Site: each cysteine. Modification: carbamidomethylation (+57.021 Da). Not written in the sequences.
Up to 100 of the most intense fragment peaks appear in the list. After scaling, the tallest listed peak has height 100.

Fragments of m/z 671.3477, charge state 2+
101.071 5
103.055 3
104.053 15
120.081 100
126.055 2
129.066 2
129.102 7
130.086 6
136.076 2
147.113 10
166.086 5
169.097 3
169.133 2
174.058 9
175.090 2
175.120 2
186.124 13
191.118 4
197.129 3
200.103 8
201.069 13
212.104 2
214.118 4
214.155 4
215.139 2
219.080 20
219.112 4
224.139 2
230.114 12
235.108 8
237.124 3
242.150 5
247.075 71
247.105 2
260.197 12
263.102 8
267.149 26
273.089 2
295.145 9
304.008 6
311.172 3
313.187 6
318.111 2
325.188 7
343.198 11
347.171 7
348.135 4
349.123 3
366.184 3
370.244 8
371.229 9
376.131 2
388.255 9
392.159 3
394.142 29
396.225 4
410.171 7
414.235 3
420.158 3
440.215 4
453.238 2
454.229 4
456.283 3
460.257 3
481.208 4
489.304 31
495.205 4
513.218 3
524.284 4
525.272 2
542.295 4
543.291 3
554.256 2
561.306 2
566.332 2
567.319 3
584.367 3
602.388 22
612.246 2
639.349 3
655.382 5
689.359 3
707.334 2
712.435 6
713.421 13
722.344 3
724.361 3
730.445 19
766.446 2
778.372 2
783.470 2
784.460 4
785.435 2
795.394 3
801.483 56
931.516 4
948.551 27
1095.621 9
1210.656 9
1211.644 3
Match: MDFFAQLTQIK (confident)
Calculated mass: 1340.6799 Da; Mass error: +0.7 ppm; Matched intensity: 79%; Bonds covered: 10 of 10; From protein: Guanosine-pyrophosphohydrolase (spoT, A0AAI8QFH6); Location: 1-11; Species: Helicobacter cinaedi
Labelled peaks: 120.081: immonium F, 247.075: b2, 801.483: y7, 489.304: y4, 394.142: b3, 948.551: y8, 267.149: int(FF-CO), 602.388: y5, 219.080: a2, 730.445: y6, 104.053: immonium M, 713.421: y6-NH3, 230.114: int(TQ), 260.197: y2, 343.198: int(QLT), 147.113: y1, 1095.621: y9, 295.145: int(FF), 388.255: y3, 1210.656: y10, 371.229: y3-NH3, 370.244: y3-H2O, 235.108: int(DF-CO), 263.102: int(DF), 200.103: int(AQ), 410.171: int(DFF), 325.188: int(QLT-H2O), 347.171: int(FAQ), 129.102: y1-H2O, 130.086: y1-NH3, 313.187: int(AQL), 712.435: y6-H2O, 242.150: int(QL), 101.071: immonium Q, 481.208: int(DFFA), 219.112: int(FA), 784.460: y7-NH3, 214.155: int(QL-CO), 191.118: int(FA-CO), 931.516: y8-NH3, 414.235: int(AQLT), 197.129: int(LT-H2O), 456.283: int(LTQI), 460.257: int(FAQL), 366.184: int(FFA), 215.139: int(LT), 612.246: b5, 376.131: b3-H2O, 212.104: int(TQ-H2O), 783.470: y7-H2O

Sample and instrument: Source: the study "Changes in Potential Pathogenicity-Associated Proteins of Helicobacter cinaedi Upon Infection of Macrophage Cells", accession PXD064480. The sample material stems from Helicobacter cinaedi CCUG 18818 = ATCC BAA-847. Recorded for this sample: strain: ATCC BAA-847. Digestion: trypsin. Note that the instrument was Q Exactive HF.